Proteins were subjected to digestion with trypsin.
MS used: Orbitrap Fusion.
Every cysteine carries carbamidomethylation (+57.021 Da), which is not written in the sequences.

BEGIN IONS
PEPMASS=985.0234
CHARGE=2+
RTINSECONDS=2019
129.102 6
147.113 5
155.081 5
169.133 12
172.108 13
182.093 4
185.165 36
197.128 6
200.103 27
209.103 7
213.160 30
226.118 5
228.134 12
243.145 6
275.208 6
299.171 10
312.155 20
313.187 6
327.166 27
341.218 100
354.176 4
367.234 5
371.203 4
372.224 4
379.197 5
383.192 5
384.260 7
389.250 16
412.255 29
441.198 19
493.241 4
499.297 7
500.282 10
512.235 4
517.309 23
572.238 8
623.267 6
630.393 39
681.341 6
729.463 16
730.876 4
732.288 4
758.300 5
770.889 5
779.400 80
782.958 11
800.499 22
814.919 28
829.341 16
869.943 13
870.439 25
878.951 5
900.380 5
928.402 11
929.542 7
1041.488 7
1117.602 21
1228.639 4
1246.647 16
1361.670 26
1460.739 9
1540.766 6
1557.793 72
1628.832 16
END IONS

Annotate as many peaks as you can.
147.11 -> y1, 275.21 -> y2, 389.25 -> y3, 517.31 -> y4, 630.39 -> y5, 729.46 -> y6, 800.50 -> y7, 929.54 -> y8, 1117.60 -> y10, 1246.65 -> y11, 1361.67 -> y12, 681.34 -> y12^2+, 1460.74 -> y13, 730.88 -> y13^2+, 1557.79 -> y14, 779.40 -> y14^2+, 1628.83 -> y15, 814.92 -> y15^2+, 878.95 -> y16^2+, 213.16 -> b2, 341.22 -> b3, 412.26 -> b4, 129.10 -> y1-H2O, 372.22 -> y3-NH3, 499.30 -> y4-H2O, 500.28 -> y4-NH3, 1228.64 -> y11-H2O, 1540.77 -> y14-NH3, 770.89 -> y14-NH3^2+, 869.94 -> y16-H2O^2+, 870.44 -> y16-NH3^2+, 185.17 -> a2, 384.26 -> a4, 169.13 -> int. PV-CO, 172.11 -> int. QA-CO, 197.13 -> int. PV, 200.10 -> int. QA, 228.13 -> int. VQ, 243.15 -> int. NK, 299.17 -> int. VQA, 312.16 -> int. PVD, 371.20 -> int. QNK, 383.19 -> int. APVD, 441.20 -> int. PVDE, 572.24 -> int. PVDEM

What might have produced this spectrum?
LVQAPVDEMGEAVIQNKK (confidence 99%)